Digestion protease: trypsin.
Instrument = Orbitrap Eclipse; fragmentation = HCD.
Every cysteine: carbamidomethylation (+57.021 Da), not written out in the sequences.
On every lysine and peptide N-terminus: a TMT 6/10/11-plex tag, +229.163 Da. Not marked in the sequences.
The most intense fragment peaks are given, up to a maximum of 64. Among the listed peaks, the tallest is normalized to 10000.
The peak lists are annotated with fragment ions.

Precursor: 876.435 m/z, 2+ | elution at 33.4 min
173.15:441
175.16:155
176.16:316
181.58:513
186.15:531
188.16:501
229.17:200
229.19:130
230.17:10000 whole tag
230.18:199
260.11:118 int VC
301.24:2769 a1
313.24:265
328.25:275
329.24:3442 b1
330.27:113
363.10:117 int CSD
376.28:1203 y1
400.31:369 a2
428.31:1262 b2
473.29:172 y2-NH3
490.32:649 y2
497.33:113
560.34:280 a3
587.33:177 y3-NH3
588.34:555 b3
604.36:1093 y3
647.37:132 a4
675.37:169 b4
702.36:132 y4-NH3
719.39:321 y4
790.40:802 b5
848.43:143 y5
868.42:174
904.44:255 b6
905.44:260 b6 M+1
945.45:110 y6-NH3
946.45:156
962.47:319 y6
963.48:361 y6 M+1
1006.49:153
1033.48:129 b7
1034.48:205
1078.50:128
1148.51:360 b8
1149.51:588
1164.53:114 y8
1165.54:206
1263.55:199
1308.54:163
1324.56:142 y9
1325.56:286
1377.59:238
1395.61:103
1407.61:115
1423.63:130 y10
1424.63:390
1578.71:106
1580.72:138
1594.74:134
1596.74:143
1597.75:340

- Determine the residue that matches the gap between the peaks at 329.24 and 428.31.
  Delta = 99.07; match: valine (V) (residue mass 99.07).

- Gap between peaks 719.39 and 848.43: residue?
  The difference is 129.04, which corresponds to glutamate (E), residue mass 129.04.

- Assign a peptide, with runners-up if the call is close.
  #1 VVCSDNEDNNK (confidence 99%)

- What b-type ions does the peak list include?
  b1, b2, b3, b4, b5, b6, b7 and b8.

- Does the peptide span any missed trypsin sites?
  It has none.

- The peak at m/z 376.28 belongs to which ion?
  You are looking at y1 at m/z 376.28, which corresponds to the last residue (K), charge 1+.